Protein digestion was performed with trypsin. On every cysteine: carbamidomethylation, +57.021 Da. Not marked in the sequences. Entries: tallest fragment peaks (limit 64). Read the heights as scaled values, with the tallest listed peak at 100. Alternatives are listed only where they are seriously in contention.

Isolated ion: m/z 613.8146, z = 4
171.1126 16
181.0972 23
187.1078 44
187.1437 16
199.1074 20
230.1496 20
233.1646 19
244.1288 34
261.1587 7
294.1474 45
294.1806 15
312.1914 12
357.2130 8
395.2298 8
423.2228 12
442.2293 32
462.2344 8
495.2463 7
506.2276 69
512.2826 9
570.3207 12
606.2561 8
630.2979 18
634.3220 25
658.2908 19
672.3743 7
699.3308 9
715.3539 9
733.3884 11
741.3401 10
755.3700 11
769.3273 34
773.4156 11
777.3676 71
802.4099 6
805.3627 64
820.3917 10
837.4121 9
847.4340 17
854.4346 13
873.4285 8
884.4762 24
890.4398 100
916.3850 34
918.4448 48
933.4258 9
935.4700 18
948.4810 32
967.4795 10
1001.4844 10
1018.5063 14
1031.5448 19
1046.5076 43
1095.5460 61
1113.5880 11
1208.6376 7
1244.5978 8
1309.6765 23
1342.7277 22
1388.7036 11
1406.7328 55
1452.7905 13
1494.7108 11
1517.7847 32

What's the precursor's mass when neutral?
(m/z − 1.00728) × 4 = 2451.229 Da.

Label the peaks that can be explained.
- 171.1126: internal PT-CO
- 181.0972: internal PT-H2O
- 199.1074: internal PT
- 230.1496: y(2)-CH4SO
- 233.1646: internal FI-CO
- 244.1288: internal DK
- 261.1587: internal FI
- 294.1474: y(2)
- 294.1806: internal PTI-H2O
- 312.1914: internal PTI
- 442.2293: y(4)-CH4SO
- 462.2344: internal FTNV
- 506.2276: y(4)
- 570.3207: y(5)-CH4SO
- 630.2979: a(6)
- 634.3220: y(5)
- 658.2908: b(6)
- 733.3884: y(6)
- 777.3676: a(7)
- 805.3627: b(7)
- 847.4340: y(7)
- 884.4762: y(8)-CH4SO
- 918.4448: b(8)
- 948.4810: y(8)
- 1018.5063: a(9)
- 1031.5448: y(9)-CH4SO
- 1046.5076: b(9)
- 1095.5460: y(9)
- 1208.6376: y(10)
- 1244.5978: b(11)
- 1309.6765: y(11)
- 1342.7277: y(12)-CH4SO
- 1406.7328: y(12)

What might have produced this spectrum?
1. HGDKGYFIQPTIFTNVKPDM(+15.99)K, 99%

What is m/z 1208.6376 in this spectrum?
Peak m/z 1208.6376 -> y(10): the last 10 residues (IFTNVKPDMK), charge 1+.

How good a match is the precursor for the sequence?
Using the theoretical m/z of 613.8137, one obtains an error of +1.5 ppm.

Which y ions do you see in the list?
y2, y4, y5, y6, y7, y8, y9, y10, y11 and y12.

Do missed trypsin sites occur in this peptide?
The enzyme failed to cut after K4, giving a count of 1.